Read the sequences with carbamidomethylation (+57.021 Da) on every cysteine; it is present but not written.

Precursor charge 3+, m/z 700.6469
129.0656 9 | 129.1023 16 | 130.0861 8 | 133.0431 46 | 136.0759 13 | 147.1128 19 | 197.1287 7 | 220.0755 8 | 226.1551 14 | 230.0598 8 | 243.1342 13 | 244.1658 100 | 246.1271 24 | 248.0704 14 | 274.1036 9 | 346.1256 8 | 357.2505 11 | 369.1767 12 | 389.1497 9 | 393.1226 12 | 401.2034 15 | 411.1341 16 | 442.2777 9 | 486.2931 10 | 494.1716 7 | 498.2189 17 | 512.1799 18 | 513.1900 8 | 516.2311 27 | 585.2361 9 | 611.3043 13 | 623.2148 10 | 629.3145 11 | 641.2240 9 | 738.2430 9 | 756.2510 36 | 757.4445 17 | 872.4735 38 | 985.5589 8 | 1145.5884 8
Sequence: CSYTEDAQCIDGTIEIPK
Estimated confidence: very strong
Modified residues: only the fixed ones
Calculated monoisotopic mass: 2098.9187 Da
Intensity explained: 78%
Cleavages seen: 13 of 17
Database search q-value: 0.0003
Stretches of unproven order: C1-S2, A7-Q8, G12-I14
Peak annotations: 147.1128 y1 | 244.1658 y2 | 357.2505 y3 | 486.2931 y4 | 757.4445 y7 | 872.4735 y8 | 985.5589 y9 | 1145.5884 y10 | 248.0704 b2 | 411.1341 b3 | 512.1799 b4 | 641.2240 b5 | 756.2510 b6 | 129.1023 y1-H2O | 130.0861 y1-NH3 | 226.1551 y2-H2O | 230.0598 b2-H2O | 393.1226 b3-H2O | 494.1716 b4-H2O | 623.2148 b5-H2O | 738.2430 b6-H2O | 133.0431 a1 | 220.0755 a2 | 243.1342 int IE | 274.1036 int DGT | 346.1256 int TED | 389.1497 int CID | 401.2034 int GTIE | 136.0759 imm Y

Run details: The digest was prepared with trypsin. Measurements were performed with Q Exactive as the instrument.